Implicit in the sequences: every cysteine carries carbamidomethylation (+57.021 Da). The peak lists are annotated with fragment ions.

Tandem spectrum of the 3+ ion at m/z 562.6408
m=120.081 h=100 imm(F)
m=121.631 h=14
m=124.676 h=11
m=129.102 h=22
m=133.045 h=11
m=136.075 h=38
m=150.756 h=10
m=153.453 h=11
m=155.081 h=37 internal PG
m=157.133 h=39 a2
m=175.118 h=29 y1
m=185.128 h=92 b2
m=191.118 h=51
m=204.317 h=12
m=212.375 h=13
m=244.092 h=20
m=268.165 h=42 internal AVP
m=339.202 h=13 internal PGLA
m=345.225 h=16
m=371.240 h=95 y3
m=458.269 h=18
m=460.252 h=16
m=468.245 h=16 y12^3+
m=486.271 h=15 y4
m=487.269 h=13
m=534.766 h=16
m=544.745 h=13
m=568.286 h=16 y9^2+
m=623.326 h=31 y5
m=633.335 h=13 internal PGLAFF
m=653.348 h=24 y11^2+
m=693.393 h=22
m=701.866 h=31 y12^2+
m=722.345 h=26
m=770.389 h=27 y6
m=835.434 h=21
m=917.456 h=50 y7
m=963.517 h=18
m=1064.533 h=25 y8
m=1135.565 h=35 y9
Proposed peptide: IAVPGLAFFFHDPVR - 0.90
Modifications: none
Bond coverage: 11 of 14
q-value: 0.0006
Protein: Importin N-terminal domain-containing protein (ASPBRDRAFT_56481, A0A1L9UGB0)
Position in protein: 708-722
Organism: Aspergillus brasiliensis
Measured neutral mass: 1684.901 Da
Order not shown by the fragments: I1-A2, G5-L6, P13-V14

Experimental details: Sample from Aspergillus brasiliensis CBS 101740. Sample conditions: strain: CBS 101740; material: conidia; treatment: untreated control; dose: 0 J/cm2. Peptides were produced with trypsin as the protease. Acquisition was done on Q Exactive HF.